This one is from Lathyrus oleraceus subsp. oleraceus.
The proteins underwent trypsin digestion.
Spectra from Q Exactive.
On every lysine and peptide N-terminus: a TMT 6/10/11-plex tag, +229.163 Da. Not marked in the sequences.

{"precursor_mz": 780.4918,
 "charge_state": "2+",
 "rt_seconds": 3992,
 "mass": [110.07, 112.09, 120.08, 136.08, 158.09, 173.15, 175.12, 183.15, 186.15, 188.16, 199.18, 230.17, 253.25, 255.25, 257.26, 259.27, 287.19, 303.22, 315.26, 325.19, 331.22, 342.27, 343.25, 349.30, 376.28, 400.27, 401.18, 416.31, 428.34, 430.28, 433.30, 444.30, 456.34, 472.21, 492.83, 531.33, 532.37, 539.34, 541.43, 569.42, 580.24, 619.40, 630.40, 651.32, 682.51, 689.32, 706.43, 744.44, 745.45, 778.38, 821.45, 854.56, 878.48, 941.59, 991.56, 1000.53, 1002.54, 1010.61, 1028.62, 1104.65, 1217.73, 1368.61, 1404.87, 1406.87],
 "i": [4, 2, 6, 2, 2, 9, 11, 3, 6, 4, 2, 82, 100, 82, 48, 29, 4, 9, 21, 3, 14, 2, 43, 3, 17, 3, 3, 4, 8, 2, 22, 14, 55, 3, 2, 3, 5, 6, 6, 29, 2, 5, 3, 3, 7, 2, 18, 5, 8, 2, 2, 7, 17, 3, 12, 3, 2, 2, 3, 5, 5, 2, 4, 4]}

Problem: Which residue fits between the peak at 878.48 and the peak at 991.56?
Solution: The spacing of 113.08 matches leucine or isoleucine (L/I), whose residue mass is 113.08.

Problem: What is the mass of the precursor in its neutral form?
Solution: Take the m/z, subtract 1.00728, multiply what remains by 2, and you get 1558.969 Da.

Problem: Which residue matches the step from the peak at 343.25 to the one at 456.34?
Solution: The distance between the peaks is 113.09, which fits the residue mass of leucine or isoleucine (L/I), 113.08.

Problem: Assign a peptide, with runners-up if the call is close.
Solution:
#1 LLIIGDSSVGK | 99%

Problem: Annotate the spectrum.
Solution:
| m/z | ion |
|---|---|
| 230.17 | whole tag |
| 456.34 | b2 |
| 343.25 | b1 |
| 569.42 | b3 |
| 433.30 | y2 |
| 315.26 | a1 |
| 706.43 | y5 |
| 376.28 | y1 |
| 878.48 | y7 |
| 991.56 | y8 |
| 428.34 | a2 |
| 682.51 | b4 |
| 854.56 | b6 |
| 541.43 | a3 |
| 532.37 | y3 |
| 1104.65 | y9 |
| 619.40 | y4 |
| 1217.73 | y10 |
| 941.59 | b7 |
| 1028.62 | b8 |
| 1010.61 | b8-18 |
| 821.45 | y6 |

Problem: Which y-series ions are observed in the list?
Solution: y1, y2, y3, y4, y5, y6, y7, y8, y9 and y10.

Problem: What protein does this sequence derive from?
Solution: GTP-binding protein (KIW84_015915, Q08152, Pisum sativum), residues 11 to 21.

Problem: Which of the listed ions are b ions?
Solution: b1, b2, b3, b4, b6, b7 and b8.